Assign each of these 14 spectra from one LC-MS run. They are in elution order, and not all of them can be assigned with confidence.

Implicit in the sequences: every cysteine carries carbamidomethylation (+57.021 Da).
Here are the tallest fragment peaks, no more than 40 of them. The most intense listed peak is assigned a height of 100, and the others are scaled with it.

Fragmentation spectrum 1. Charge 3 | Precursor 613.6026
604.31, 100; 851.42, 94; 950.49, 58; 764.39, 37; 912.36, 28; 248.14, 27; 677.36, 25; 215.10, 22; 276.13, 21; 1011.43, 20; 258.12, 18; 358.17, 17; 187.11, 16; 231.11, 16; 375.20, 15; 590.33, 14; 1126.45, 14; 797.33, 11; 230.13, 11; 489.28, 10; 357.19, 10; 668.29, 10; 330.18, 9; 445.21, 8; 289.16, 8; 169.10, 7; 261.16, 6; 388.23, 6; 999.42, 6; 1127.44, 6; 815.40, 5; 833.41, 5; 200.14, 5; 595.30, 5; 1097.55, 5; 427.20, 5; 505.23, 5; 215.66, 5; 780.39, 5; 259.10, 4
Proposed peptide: NYHSGNGEEAYENLNK
Posterior probability: 60%
Observed mass: 1837.786 Da
Fragment annotation: 261.16 (y2); 780.39 (y6); 851.42 (y7); 833.41 (y7-H2O)
Probably mixed in: QFVSSSTTVNR, 2+, precursor 613.31. Ions: 276.13 (b2); 289.16 (y2); 375.20 (b3); 388.23 (y3); 489.28 (y4); 590.33 (y5); 677.36 (y6); 764.39 (y7); 950.49 (y9); 1097.55 (y10)

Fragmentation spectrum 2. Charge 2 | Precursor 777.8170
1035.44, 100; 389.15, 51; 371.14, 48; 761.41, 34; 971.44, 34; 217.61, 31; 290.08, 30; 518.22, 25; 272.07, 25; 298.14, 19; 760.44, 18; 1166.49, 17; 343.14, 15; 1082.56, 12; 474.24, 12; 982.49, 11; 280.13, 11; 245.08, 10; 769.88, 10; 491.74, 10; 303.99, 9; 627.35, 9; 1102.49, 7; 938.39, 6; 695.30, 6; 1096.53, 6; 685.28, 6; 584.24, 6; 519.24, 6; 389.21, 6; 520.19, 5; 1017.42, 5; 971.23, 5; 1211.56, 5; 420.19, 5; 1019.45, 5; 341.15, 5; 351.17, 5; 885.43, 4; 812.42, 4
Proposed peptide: ECVMPGGETAGDM[+15.9949]GK
Posterior probability: 90%
Formula: C60H99N17O25S3; Bond coverage: 6 of 14; Observed mass: 1553.619 Da
Fragment annotation: 351.17 (y3); 695.30 (y7); 938.39 (y10); 1035.44 (y11); 518.22 (y11²⁺); 1166.49 (y12); 290.08 (b2); 389.15 (b3); 520.19 (b4); 971.44 (y11-CH4SO); 1017.42 (y11-H2O); 1102.49 (y12-CH4SO); 272.07 (b2-H2O); 371.14 (b3-H2O); 341.15 (internal-PGGE); 343.14 (internal-MPGG)

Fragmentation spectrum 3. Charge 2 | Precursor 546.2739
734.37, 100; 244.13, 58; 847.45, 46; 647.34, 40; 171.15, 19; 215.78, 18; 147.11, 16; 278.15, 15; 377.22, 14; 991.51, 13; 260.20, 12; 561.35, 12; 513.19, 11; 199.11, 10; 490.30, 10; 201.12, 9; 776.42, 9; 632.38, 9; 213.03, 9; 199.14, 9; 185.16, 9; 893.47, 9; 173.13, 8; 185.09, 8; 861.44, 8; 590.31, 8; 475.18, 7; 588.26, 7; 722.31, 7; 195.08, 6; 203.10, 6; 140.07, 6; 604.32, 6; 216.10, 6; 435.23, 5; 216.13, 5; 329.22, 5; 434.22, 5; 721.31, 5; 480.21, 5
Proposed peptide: ETDNAAIVMK
Posterior probability: 99%
Formula: C45H78N12O17S; Bond coverage: 7 of 9; Observed mass: 1090.533 Da
Fragment annotation: 147.11 (y1); 278.15 (y2); 377.22 (y3); 490.30 (y4); 561.35 (y5); 632.38 (y6); 861.44 (y8); 513.19 (b5-H2O); 203.10 (a2)

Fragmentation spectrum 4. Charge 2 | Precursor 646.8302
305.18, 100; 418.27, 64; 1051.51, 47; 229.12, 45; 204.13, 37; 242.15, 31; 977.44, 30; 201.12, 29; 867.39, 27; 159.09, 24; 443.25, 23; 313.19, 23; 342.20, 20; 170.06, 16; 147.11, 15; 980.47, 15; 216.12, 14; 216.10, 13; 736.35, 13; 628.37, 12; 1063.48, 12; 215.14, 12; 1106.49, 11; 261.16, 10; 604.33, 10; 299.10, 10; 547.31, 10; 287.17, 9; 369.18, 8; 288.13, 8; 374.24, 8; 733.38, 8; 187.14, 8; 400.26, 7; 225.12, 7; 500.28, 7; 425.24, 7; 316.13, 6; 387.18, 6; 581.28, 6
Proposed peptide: IQAIMSQAESSK
Posterior probability: 90%
Formula: C53H93N15O20S; Bond coverage: 5 of 11; Observed mass: 1291.646 Da
Fragment annotation: 147.11 (y1); 736.35 (y7); 867.39 (y8); 980.47 (y9); 1051.51 (y10); 242.15 (b2); 313.19 (b3); 581.28 (y11-H2O²⁺); 225.12 (b2-NH3)
Probably mixed in: WEDEETELNK, 2+, precursor 646.79. Ions: 261.16 (y2); 316.13 (b2); 374.24 (y3); 604.33 (y5); 733.38 (y6); 977.44 (y8); 1106.49 (y9)

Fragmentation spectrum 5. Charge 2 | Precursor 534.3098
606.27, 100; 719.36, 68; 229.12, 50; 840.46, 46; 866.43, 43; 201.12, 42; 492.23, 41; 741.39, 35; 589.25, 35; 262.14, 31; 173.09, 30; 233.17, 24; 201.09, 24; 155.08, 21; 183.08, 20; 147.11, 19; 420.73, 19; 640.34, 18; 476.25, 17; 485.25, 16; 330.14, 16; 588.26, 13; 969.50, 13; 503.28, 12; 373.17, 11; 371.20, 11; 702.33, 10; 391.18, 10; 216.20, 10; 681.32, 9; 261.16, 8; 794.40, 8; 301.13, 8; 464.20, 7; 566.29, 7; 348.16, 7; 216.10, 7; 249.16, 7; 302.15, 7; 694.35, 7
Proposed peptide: TPAAVAAPIEK
Posterior probability: 50%
Could also be: TAPAVAAPIEK, probability 5%
Two adjacent residues could be the other way round.
Observed mass: 1066.605 Da
Fragment annotation for the first candidate: 147.11 (y1)
Probably mixed in: EAFLNTEDK, 2+, precursor 533.76. Ions: 201.09 (b2); 262.14 (y2); 348.16 (b3); 391.18 (y3); 492.23 (y4); 606.27 (y5); 719.36 (y6); 866.43 (y7)

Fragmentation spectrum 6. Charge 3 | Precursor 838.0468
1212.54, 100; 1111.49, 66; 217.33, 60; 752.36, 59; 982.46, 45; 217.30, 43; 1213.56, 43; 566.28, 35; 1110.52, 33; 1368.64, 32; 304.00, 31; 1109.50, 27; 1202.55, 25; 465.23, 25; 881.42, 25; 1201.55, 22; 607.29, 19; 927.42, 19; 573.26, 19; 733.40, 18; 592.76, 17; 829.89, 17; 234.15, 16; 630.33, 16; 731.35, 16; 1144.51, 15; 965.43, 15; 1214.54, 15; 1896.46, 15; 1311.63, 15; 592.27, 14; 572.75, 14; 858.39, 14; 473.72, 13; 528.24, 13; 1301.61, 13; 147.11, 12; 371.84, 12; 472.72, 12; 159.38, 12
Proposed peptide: VEHNQSYSQAGVTETEWTSGSSK
Posterior probability: 90%
Formula: C105H158N30O42; Bond coverage: 12 of 22; Observed mass: 2511.119 Da
Fragment annotation: 147.11 (y1); 234.15 (y2); 465.23 (y5); 566.28 (y6); 752.36 (y7); 881.42 (y8); 982.46 (y9); 1111.49 (y10); 1212.54 (y11); 1311.63 (y12); 1368.64 (y13); 858.39 (b7); 1144.51 (b10); 572.75 (b10²⁺); 1201.55 (b11); 965.43 (y9-NH3); 528.24 (b9-H2O²⁺); 592.27 (b11-H2O²⁺); 592.76 (b11-NH3²⁺); 1202.55 (b11 iso1)

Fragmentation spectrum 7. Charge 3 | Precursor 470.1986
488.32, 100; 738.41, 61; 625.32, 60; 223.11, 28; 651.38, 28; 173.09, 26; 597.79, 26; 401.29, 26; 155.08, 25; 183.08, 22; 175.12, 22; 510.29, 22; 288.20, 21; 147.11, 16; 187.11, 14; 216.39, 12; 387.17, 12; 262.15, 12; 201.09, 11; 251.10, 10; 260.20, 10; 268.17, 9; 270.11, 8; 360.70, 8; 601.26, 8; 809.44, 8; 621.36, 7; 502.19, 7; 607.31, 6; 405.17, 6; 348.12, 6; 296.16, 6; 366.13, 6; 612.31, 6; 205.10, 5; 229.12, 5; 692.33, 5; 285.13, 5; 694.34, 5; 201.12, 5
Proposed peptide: ADMFDDIHSDSR
Posterior probability: 90%
Formula: C57H85N17O23S; Bond coverage: 3 of 11; Observed mass: 1407.574 Da
Fragment annotation: 175.12 (y1); 262.15 (y2); 601.26 (y5)
Probably mixed in: EASYSLIR, 2+, precursor 469.75. Ions: 201.09 (b2); 288.20 (y2); 401.29 (y3); 488.32 (y4); 651.38 (y5); 738.41 (y6)

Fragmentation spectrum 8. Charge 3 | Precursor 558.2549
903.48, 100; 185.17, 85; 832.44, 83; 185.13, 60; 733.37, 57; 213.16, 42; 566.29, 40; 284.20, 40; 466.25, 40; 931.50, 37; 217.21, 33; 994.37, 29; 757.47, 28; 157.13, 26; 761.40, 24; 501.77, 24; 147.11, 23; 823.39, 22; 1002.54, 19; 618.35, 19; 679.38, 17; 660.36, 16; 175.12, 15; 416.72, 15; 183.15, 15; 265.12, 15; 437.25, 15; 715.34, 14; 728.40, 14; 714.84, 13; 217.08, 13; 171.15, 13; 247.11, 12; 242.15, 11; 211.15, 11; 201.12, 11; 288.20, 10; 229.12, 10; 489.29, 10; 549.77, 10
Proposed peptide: DEGRYDEEIEVYR
Posterior probability: 90%
Formula: C71H105N19O28; Bond coverage: 5 of 12; Observed mass: 1671.743 Da
Fragment annotation: 175.12 (y1); 437.25 (y3); 566.29 (y4); 679.38 (y5); 714.84 (y11²⁺); 994.37 (b8); 217.08 (a2); 715.34 (y11²⁺ iso1)
Probably mixed in: LVAATGELDVK, 2+, precursor 558.32. Ions: 147.11 (y1); 213.16 (b2); 284.20 (b3); 660.36 (y6); 761.40 (y7); 832.44 (y8); 903.48 (y9); 1002.54 (y10)

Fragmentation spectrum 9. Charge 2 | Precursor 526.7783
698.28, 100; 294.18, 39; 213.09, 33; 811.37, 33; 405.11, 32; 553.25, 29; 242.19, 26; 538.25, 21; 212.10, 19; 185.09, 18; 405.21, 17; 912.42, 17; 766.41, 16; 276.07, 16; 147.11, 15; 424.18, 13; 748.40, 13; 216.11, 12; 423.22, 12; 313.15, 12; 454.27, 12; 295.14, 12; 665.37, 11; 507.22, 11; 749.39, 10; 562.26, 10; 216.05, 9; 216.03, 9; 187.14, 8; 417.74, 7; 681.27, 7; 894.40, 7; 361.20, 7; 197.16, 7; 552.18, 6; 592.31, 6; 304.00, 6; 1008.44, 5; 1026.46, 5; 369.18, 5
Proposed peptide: KLLCEDFK
Posterior probability: 98%
Formula: C47H77N11O14S; Bond coverage: 5 of 7; Observed mass: 1051.542 Da
Fragment annotation: 147.11 (y1); 294.18 (y2); 538.25 (y4); 698.28 (y5); 811.37 (y6); 242.19 (b2); 405.11 (internal-CED); 552.18 (internal-CEDF)

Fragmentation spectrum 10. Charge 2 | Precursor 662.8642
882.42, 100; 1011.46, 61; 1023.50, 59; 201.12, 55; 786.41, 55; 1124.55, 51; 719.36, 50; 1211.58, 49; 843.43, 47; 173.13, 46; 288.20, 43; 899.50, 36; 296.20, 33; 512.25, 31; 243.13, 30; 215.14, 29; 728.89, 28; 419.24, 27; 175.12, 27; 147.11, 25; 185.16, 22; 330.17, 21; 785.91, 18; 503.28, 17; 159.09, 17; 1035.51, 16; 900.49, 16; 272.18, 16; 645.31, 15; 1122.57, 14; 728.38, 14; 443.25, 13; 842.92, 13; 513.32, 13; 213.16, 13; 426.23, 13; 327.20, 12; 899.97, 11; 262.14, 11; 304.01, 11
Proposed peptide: SPLQLGSEPLQR
Posterior probability: 80%
Could also be: SLPQLGSEPLQR, probability 5%
Two adjacent residues could be the other way round.
Observed mass: 1323.714 Da
Fragment annotation for the first candidate: 175.12 (y1); 513.32 (y4); 786.41 (y7); 899.50 (y8); 426.23 (b4)

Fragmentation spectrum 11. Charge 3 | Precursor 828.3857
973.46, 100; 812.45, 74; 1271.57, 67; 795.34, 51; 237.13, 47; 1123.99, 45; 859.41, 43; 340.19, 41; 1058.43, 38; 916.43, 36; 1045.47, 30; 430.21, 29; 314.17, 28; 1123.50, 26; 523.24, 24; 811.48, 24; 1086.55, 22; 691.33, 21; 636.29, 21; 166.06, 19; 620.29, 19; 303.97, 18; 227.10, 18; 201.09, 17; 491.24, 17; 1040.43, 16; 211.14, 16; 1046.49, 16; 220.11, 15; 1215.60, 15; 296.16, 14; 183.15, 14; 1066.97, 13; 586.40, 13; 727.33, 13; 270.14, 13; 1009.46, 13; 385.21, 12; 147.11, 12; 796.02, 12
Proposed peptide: ETAGPEAADSEPLELGGPAAESEQK
Posterior probability: 90%
Formula: C103H163N27O44; Bond coverage: 10 of 24; Observed mass: 2482.135 Da
Fragment annotation: 147.11 (y1); 491.24 (y4); 620.29 (y5); 691.33 (y6); 859.41 (y8); 430.21 (y8²⁺); 916.43 (y9); 973.46 (y10); 1086.55 (y11); 727.33 (b8); 1058.43 (b11); 340.19 (internal-EPL)

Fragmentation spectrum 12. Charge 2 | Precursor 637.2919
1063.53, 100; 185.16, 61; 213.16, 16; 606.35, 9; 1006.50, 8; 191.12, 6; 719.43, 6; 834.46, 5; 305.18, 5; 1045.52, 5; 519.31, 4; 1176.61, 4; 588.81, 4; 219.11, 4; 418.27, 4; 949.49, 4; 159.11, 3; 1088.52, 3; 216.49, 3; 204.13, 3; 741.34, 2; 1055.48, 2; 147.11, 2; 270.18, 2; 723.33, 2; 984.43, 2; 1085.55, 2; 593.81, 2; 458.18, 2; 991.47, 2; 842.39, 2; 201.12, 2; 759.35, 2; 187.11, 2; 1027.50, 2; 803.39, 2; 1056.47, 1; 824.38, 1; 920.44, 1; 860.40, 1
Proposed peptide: AFADFM[+15.9949]EGEIK
Posterior probability: 90%
Formula: C57H84N12O19S; Bond coverage: 3 of 10; Observed mass: 1272.569 Da
Fragment annotation: 147.11 (y1); 984.43 (y8); 1055.48 (y9); 219.11 (b2); 920.44 (y8-CH4SO); 991.47 (y9-CH4SO); 191.12 (a2)

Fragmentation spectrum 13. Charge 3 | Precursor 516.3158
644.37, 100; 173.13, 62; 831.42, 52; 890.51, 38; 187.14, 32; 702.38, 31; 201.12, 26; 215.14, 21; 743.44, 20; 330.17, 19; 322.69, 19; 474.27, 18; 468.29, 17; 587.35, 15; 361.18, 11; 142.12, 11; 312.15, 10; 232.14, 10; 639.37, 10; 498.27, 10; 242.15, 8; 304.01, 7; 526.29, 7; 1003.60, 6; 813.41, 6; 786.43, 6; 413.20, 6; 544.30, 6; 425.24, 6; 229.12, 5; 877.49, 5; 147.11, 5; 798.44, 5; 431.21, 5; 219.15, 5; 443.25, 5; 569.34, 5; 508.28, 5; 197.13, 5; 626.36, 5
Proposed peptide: IQVVVLPGATTPPVR
Posterior probability: 90%
Formula: C71H123N19O19; Bond coverage: 4 of 14; Observed mass: 1545.926 Da
Fragment annotation: 468.29 (y4); 569.34 (y5); 798.44 (y8); 242.15 (b2); 877.49 (y9-H2O)
Probably mixed in: SLEDLLEGR, 2+, precursor 516.27. Ions: 201.12 (b2); 232.14 (y2); 330.17 (b3); 361.18 (y3); 474.27 (y4); 587.35 (y5); 702.38 (y6); 831.42 (y7)

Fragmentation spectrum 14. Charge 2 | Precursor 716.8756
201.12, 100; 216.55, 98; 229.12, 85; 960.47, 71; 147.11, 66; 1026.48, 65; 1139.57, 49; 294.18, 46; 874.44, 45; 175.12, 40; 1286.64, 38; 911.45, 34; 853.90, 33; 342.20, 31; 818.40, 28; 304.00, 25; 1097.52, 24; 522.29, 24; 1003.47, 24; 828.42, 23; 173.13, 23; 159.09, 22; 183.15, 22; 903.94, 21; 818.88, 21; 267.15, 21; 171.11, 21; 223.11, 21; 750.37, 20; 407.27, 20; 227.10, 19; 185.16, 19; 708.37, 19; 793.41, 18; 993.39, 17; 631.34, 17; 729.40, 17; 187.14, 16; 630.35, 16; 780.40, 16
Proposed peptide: RSPNELVDDLFK
Posterior probability: 90%
Formula: C63H101N17O21; Bond coverage: 4 of 11; Observed mass: 1431.737 Da
Fragment annotation: 147.11 (y1); 294.18 (y2); 407.27 (y3); 522.29 (y4); 911.45 (b8); 1026.48 (b9); 1139.57 (b10); 1286.64 (b11); 342.20 (internal-ELV)

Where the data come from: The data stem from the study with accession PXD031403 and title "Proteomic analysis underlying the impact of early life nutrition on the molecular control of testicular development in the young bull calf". Origin (species): Bos taurus. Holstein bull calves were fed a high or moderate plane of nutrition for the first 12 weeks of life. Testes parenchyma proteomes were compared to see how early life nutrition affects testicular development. Experimental condition: material: testes parenchyma. Digestion was done with trypsin. Fragmentation by HCD; spectra measured on Q Exactive.